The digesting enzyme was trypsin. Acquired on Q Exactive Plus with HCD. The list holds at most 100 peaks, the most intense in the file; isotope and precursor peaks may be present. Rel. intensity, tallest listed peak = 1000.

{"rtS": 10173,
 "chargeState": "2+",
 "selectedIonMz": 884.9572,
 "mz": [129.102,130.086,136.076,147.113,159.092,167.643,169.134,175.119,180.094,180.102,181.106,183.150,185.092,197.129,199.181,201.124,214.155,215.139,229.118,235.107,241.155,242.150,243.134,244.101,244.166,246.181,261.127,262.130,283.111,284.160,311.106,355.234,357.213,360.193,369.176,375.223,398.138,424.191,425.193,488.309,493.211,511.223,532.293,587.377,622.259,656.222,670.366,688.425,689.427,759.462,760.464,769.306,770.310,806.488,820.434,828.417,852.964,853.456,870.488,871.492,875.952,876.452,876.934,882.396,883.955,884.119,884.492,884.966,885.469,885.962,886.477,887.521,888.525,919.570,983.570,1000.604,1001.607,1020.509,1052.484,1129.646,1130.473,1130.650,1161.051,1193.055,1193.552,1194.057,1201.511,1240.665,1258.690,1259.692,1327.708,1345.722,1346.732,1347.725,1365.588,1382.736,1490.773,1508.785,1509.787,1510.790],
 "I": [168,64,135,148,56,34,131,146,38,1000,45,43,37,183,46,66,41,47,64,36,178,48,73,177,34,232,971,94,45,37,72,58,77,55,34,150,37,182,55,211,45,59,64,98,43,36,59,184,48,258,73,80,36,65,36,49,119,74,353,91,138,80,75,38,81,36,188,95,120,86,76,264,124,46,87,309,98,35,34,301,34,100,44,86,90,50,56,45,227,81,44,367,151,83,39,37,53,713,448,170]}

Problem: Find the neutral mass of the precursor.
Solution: The value is 1767.900 Da, the product of (m/z − 1.00728) and 2.

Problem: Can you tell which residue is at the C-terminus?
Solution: Lysine, symbol K.

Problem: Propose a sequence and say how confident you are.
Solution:
* LM[+15.9949]YSEELQATVLEVK, probability 99%

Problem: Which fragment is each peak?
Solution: 147.113 -> y1, 246.181 -> y2, 375.223 -> y3, 488.309 -> y4, 587.377 -> y5, 688.425 -> y6, 759.462 -> y7, 887.521 -> y8, 1000.604 -> y9, 1129.646 -> y10, 1258.690 -> y11, 1345.722 -> y12, 1508.785 -> y13, 828.417 -> y14(2+), 261.127 -> b2, 424.191 -> b3, 511.223 -> b4, 769.306 -> b6, 882.396 -> b7, 129.102 -> y1-H2O, 130.086 -> y1-NH3, 357.213 -> y3-H2O, 870.488 -> y8-NH3, 983.570 -> y9-NH3, 1327.708 -> y12-H2O, 1490.773 -> y13-H2O, 197.129 -> b2-CH4SO, 360.193 -> b3-CH4SO, 493.211 -> b4-H2O, 622.259 -> b5-H2O, 875.952 -> precursor-H2O(2+), 201.124 -> int. TV, 214.155 -> int. LQ-CO, 215.139 -> int. EL-CO, 229.118 -> int. EV, 242.150 -> int. LQ, 243.134 -> int. EL, 283.111 -> int. M[+15.9949]Y-CO, 311.106 -> int. M[+15.9949]Y, 398.138 -> int. M[+15.9949]YS, 136.076 -> immonium Y, 262.130 -> b2+i, 425.193 -> b3+i, 689.427 -> y6+i, 760.464 -> y7+i, 770.310 -> b6+i, 871.492 -> y8-NH3+i, 876.452 -> precursor-H2O(2+)+i, 888.525 -> y8+i, 1001.607 -> y9+i, 1130.650 -> y10+i, 1259.692 -> y11+i, 1346.732 -> y12+i, 1347.725 -> y12+2i, 1509.787 -> y13+i, 1510.790 -> y13+2i

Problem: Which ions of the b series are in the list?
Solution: b2, b3, b4, b6 and b7.

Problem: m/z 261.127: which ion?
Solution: At m/z 261.127 the ion is b2, which denotes the first 2 residues (LM), charge 1+.

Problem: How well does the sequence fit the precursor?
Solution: Using the theoretical m/z of 884.9555, one obtains an error of +1.9 ppm.